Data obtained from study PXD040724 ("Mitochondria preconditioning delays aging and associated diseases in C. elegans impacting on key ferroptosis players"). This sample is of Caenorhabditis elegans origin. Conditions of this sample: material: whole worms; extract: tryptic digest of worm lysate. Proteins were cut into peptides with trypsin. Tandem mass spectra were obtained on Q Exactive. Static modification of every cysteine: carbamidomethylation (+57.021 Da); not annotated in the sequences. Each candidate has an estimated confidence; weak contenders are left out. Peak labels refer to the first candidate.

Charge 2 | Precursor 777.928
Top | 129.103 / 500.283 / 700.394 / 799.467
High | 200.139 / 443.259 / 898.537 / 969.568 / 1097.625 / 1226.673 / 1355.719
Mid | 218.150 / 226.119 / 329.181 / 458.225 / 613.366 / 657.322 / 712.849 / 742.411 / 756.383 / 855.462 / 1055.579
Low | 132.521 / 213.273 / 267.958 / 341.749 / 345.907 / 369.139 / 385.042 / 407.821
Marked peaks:
218.150 y2 +AK
443.259 y4 +PQ
500.283 y5 +G
613.366 y6 +L
700.394 y7 +S
799.467 y8 +V
898.537 y9 +V
969.568 y10 +A
1097.625 y11 +Q
1226.673 y12 +E
1355.719 y13 +E
742.411 y14^2+ +K
200.139 b2 +AK
329.181 b3 +E
458.225 b4 +E
657.322 b6 +QA
756.383 b7 +V
855.462 b8 +V
1055.579 b10 +SL
129.103 y1-18
226.119 internal PQ
Hits:
* AKEEQAVVSLGPQAK (0.99)
Backbone bonds with an ion: 12 of 14; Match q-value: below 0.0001; Protein match: Small ribosomal subunit protein uS11 (rps-14, P48150); Protein positions: 9-23; Neutral mass: 1553.841 Da